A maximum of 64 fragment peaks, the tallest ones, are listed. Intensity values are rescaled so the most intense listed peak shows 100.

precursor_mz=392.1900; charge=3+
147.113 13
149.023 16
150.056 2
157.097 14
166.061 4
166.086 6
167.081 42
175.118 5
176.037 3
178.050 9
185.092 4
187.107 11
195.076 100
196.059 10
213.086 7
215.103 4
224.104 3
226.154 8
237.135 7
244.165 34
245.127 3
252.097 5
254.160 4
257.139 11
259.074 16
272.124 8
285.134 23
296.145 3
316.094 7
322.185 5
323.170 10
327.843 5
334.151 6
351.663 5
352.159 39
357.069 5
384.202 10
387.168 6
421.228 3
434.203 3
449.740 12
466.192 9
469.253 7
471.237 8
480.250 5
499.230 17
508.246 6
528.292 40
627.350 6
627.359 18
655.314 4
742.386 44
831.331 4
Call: EM(ox)GVDVHFPK
ID confidence: very strong, 99%
Modifications: oxidation on M2
Chemical formula: C52H79N13O16S
Mass error: -0.6 ppm
Intensity explained: 42%
Cleavages seen: 7 of 9
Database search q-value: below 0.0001
Protein match: Neuroblast differentiation-associated protein AHNAK (AHNAK, Q09666)
Species: Homo sapiens
Precursor neutral mass: 1173.548 Da
Order not shown by the fragments: E1-M2, H7-F8
Assigned peaks:
147.113	y1
213.086	b2-CH4SO
226.154	y2-H2O
244.165	y2
259.074	b2-H2O
272.124	internal GVD
316.094	b3-H2O
352.159	internal DVH
384.202	internal VHF
421.228	y7(2+)
449.740	y8(2+)
499.230	internal DVHF
528.292	y4
627.359	y5
742.386	y6

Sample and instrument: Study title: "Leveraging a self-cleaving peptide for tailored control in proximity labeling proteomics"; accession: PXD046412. Sample from Homo sapiens. Protease for the digest: trypsin. MS/MS acquired on Q Exactive HF. Fragments with a clear isotope pattern were recalculated as singly charged ions.